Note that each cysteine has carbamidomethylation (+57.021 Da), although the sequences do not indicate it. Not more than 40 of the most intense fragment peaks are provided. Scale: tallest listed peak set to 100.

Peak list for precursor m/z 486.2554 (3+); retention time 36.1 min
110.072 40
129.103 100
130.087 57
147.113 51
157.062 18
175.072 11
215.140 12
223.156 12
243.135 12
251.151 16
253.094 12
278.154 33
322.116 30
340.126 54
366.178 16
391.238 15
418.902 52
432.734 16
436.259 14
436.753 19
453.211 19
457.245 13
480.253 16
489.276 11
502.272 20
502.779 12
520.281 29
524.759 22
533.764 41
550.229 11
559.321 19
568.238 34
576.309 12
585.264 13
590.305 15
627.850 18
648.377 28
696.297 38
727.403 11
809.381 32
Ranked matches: {"SDHLDQLKEIMK": "confident, 99%"}
Mods: none | Molecular formula: C62H105N17O21S | Precursor error: +3.6 ppm | Protein match: Mitogen-activated protein kinase 12 (MAPK12, P53778) | Location: 229-240 | Order not fixed by the main ion series: none
Matched peaks:
y1+: 147.11
y2+: 278.15
y3+: 391.24
y4+: 520.28
y5+: 648.38
y8++: 502.78
y9++: 559.32
y10++: 627.85
y10+++: 418.90
y11+++: 457.25
b3+: 340.13
b4+: 453.21
b5+: 568.24
b6+: 696.30
b7+: 809.38
b9++: 533.76
b10++: 590.31
y1-H2O+: 129.10
y1-NH3+: 130.09
y4-H2O+: 502.27
y7-H2O++: 436.26
y7-NH3++: 436.75
b3-H2O+: 322.12
b5-H2O+: 550.23
b9-H2O++: 524.76
a2+: 175.07
parent-H2O+++: 480.25
int. EI-CO: 215.14
int. HL-CO: 223.16
int. EI: 243.14
int. HL: 251.15
int. DH: 253.09
int. DHL: 366.18
imm(H): 110.07

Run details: Derived from Homo sapiens. Peptide fragmentation: HCD.